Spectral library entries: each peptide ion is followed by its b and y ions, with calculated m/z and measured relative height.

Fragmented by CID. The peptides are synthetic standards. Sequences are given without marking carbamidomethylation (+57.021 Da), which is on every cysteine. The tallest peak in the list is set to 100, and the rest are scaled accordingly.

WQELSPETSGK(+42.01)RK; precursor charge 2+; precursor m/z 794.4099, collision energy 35
[303.214, 2] (y2)
[315.145, 13] (b2)
[444.188, 15] (b3)
[473.319, 4] (y3)
[516.278, 3] (y9²⁺)
[530.341, 5] (y4)
[557.272, 5] (b4)
[572.820, 4] (y10²⁺)
[617.373, 9] (y5)
[637.341, 17] (y11²⁺)
[643.307, 2] (b11²⁺)
[644.304, 6] (b5)
[701.370, 9] (y12²⁺)
[718.421, 21] (y6)
[721.357, 3] (b12²⁺)
[741.357, 1] (b6)
[847.463, 3] (y7)
[870.399, 4] (b7)
[944.516, 100] (y8)
[971.447, 2] (b8)
[1031.548, 57] (y9)
[1058.479, 1] (b9)
[1144.632, 26] (y10)
[1273.675, 31] (y11)
[1285.606, 1] (b11)
[1441.707, 2] (b12)

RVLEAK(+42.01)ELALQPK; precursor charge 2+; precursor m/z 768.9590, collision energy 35
[244.166, 14] (y2)
[369.261, 1] (b3)
[372.224, 2] (y3)
[434.748, 3] (b7²⁺)
[485.308, 3] (y4)
[491.290, 7] (b8²⁺)
[498.303, 6] (b4)
[526.809, 7] (b9²⁺)
[556.345, 3] (y5)
[569.341, 2] (b5)
[583.351, 2] (b10²⁺)
[669.429, 5] (y6)
[695.906, 1] (b12²⁺)
[739.446, 5] (b6)
[798.472, 1] (y7)
[868.489, 16] (b7)
[981.573, 10] (b8)
[1039.615, 5] (y9)
[1052.610, 28] (b9)
[1165.694, 31] (b10)
[1293.753, 100] (b11)
[1380.810, 1] (y12)

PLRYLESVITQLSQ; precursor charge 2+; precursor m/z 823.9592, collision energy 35
[234.108, 1] (y2)
[347.193, 7] (y3)
[367.245, 5] (b3)
[430.237, 5] (b7²⁺)
[475.251, 6] (y4)
[530.309, 3] (b4)
[536.313, 2] (b9²⁺)
[576.299, 23] (y5)
[586.837, 3] (b10²⁺)
[643.393, 16] (b5)
[650.867, 18] (b11²⁺)
[689.383, 40] (y6)
[707.409, 24] (b12²⁺)
[718.891, 2] (y12²⁺)
[750.925, 26] (b13²⁺)
[772.435, 21] (b6)
[775.433, 5] (y13²⁺)
[788.451, 3] (y7)
[859.467, 6] (b7)
[875.483, 5] (y8)
[958.536, 100] (b8)
[1004.526, 8] (y9)
[1071.620, 75] (b9)
[1117.610, 2] (y10)
[1172.667, 17] (b10)
[1280.673, 4] (y11)
[1300.726, 23] (b11)
[1413.810, 22] (b12)
[1436.774, 2] (y12)
[1500.842, 11] (b13)

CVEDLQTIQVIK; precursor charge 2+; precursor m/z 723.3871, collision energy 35
[260.197, 23] (y2)
[359.265, 16] (y3)
[389.149, 16] (b3)
[487.324, 66] (y4)
[504.176, 22] (b4)
[593.838, 9] (y10²⁺)
[600.408, 23] (y5)
[617.260, 31] (b5)
[643.372, 6] (y11²⁺)
[701.456, 60] (y6)
[745.319, 17] (b6)
[829.514, 77] (y7)
[846.366, 12] (b7)
[942.598, 36] (y8)
[959.450, 29] (b8)
[1057.625, 38] (y9)
[1087.509, 10] (b9)
[1186.668, 100] (y10)
[1299.661, 36] (b11)

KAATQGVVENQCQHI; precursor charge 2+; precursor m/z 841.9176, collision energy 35
[269.161, 11] (y2)
[271.176, 3] (b3)
[328.690, 8] (b7²⁺)
[372.224, 4] (b4)
[397.219, 6] (y3)
[442.745, 1] (b9²⁺)
[464.701, 7] (y7²⁺)
[500.283, 11] (b5)
[514.235, 3] (y8²⁺)
[557.304, 19] (b6)
[563.796, 4] (b11²⁺)
[592.280, 4] (y10²⁺)
[643.812, 3] (b12²⁺)
[656.373, 43] (b7)
[685.309, 8] (y5)
[706.833, 3] (y12²⁺)
[707.841, 7] (b13²⁺)
[742.352, 7] (y13²⁺)
[755.441, 38] (b8)
[776.370, 100] (b14²⁺)
[777.870, 21] (y14²⁺)
[799.352, 54] (y6)
[884.484, 26] (b9)
[928.394, 49] (y7)
[998.527, 12] (b10)
[1027.463, 89] (y8)
[1126.585, 28] (b11)
[1183.552, 51] (y10)
[1286.616, 8] (b12)
[1311.611, 7] (y11)
[1412.659, 14] (y12)
[1414.674, 33] (b13)
[1483.696, 6] (y13)
[1554.733, 6] (y14)

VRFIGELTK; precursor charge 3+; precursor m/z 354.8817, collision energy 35
[128.592, 5] (b2²⁺)
[147.113, 7] (y1)
[181.126, 7] (y3²⁺)
[245.647, 7] (y4²⁺)
[248.160, 15] (y2)
[256.177, 7] (b2)
[258.668, 12] (b4²⁺)
[274.158, 32] (y5²⁺)
[287.179, 15] (b5²⁺)
[330.700, 2] (y6²⁺)
[361.245, 41] (y3)
[403.245, 20] (b3)
[404.234, 10] (y7²⁺)
[408.242, 10] (b7²⁺)
[458.766, 5] (b8²⁺)
[482.285, 15] (y8²⁺)
[490.287, 22] (y4)
[516.329, 39] (b4)
[547.309, 100] (y5)
[573.351, 10] (b5)
[702.393, 10] (b6)